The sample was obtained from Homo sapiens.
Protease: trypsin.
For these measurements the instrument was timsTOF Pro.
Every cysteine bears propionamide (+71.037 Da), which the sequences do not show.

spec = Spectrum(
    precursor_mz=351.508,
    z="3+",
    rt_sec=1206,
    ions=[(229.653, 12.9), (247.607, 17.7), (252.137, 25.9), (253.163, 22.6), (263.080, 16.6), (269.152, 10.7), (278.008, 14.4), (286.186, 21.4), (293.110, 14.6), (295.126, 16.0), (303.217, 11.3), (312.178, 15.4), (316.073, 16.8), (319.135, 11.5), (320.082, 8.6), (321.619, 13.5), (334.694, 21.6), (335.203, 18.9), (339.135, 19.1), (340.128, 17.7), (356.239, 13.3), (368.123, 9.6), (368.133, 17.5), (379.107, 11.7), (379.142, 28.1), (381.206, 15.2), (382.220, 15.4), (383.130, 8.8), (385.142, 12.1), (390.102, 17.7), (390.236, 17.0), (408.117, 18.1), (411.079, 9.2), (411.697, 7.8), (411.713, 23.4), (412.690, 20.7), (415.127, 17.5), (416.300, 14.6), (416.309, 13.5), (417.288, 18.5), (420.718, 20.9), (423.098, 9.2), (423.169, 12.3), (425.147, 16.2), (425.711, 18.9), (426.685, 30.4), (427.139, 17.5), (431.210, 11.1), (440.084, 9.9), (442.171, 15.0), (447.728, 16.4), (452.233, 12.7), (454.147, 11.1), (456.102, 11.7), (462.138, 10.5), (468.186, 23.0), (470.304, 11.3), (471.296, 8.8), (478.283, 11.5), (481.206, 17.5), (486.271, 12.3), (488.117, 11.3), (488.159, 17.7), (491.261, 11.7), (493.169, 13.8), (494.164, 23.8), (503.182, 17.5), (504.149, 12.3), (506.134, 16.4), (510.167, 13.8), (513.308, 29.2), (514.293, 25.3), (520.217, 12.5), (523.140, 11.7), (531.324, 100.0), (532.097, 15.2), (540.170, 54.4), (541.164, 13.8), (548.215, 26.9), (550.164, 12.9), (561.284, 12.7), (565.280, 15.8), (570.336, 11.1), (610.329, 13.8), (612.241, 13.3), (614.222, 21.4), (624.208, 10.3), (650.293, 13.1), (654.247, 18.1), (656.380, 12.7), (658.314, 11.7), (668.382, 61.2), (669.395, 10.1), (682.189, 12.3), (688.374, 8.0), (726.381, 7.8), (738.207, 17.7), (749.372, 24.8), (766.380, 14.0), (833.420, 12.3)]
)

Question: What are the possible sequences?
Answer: PDGDHDLKR
Chance of being right: 0.95

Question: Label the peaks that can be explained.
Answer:
286.186	y2-NH3
303.217	y2
334.694	y5²⁺
385.142	b4
411.713	y7-H2O²⁺
416.300	y3
420.718	y7²⁺
481.206	int DHDL
513.308	y4-H2O
514.293	y4-NH3
531.324	y4
668.382	y5
766.380	y6-NH3

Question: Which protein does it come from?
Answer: Fructose-bisphosphate aldolase C (ALDOC, P09972), residues 193 to 201; number of other genes with the same peptide: 1.

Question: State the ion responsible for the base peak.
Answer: You are looking at y4 at m/z 531.324, which corresponds to the last 4 residues (DLKR), charge 1+.